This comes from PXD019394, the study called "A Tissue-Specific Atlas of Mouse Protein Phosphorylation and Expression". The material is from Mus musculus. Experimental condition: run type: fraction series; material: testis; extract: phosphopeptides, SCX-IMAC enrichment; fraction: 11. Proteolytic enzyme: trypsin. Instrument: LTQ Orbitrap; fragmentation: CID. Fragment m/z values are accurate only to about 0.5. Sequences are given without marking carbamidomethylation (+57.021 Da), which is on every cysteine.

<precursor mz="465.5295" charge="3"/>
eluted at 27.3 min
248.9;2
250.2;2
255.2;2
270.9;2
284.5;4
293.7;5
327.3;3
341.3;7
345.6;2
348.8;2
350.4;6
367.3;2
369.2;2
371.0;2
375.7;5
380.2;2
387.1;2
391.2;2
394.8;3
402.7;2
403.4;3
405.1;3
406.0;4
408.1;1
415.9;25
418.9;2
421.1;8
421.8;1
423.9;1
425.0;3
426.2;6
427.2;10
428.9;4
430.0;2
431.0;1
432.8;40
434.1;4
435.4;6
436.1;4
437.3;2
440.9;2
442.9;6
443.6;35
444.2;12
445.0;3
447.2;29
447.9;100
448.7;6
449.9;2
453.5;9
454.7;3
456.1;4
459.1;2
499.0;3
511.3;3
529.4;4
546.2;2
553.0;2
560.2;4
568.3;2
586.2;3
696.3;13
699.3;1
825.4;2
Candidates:
* HSCNSLS[Phospho]PGVEK | 0.95
Modifications: phosphorylation on S7 | Calculated monoisotopic mass: 1393.5697 Da | Mass error: -2.2 ppm | Share of listed intensity explained: 15% | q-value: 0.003 | Source protein: Protein TOPAZ1 (Topaz1, E5FYH1) | Protein positions: 174-185 | Species: Mus musculus | Neutral mass: 1393.567 Da
Fragment assignments: b6 2+ = 350.4, precursor-H3PO4 3+ = 432.8, y5 = 529.4, b5-H2O = 568.3, y6 = 696.3